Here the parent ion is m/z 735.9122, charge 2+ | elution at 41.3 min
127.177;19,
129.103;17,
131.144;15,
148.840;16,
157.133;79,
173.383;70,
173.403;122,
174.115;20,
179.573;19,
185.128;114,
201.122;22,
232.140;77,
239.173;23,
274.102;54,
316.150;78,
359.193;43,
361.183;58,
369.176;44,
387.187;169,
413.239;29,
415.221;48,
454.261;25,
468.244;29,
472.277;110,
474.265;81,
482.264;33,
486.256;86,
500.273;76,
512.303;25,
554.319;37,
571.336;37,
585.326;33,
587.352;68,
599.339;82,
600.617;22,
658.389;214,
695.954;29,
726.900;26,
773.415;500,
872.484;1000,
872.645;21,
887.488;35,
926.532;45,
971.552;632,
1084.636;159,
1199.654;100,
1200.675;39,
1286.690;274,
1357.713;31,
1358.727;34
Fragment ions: 157.13 is a2; 185.13 is b2; 232.14 is y2; 274.10 is internal ASD; 316.15 is internal SDL; 359.19 is a4; 361.18 is y3; 369.18 is b4-H2O; 387.19 is b4; 413.24 is internal DAII; 415.22 is internal SDLV; 472.28 is a5; 474.27 is y4; 482.26 is b5-H2O; 500.27 is b5; 587.35 is y5; 599.34 is b6; 658.39 is y6; 726.90 is parent-H2O^2+; 773.42 is y7; 872.48 is y8; 971.55 is y9; 1084.64 is y10; 1199.65 is y11; 1286.69 is y12
Sequence: LASDLVVDAIIEGR (0.99)
Theoretical neutral mass: 1469.8090 Da | Explained intensity: 83% | Cleavages seen: 11 of 13 | Protein: Methylmalonyl-CoA carboxyltransferase 12S subunit (FEAC_22110, A0A0D8FUT2) | Taxon: Ferrimicrobium acidiphilum

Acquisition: Derived from Ferrimicrobium acidiphilum DSM 19497. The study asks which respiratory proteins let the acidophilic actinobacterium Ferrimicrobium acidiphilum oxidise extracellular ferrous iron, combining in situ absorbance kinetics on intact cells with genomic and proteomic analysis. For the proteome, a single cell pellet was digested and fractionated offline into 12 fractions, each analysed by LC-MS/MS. Conditions of this sample: run type: fraction series; strain: DSM 19497; material: cells; fraction: basic reverse phase fraction 09. Proteolysis: trypsin. Mass spectrometer: Orbitrap Fusion. Fragmentation method: HCD.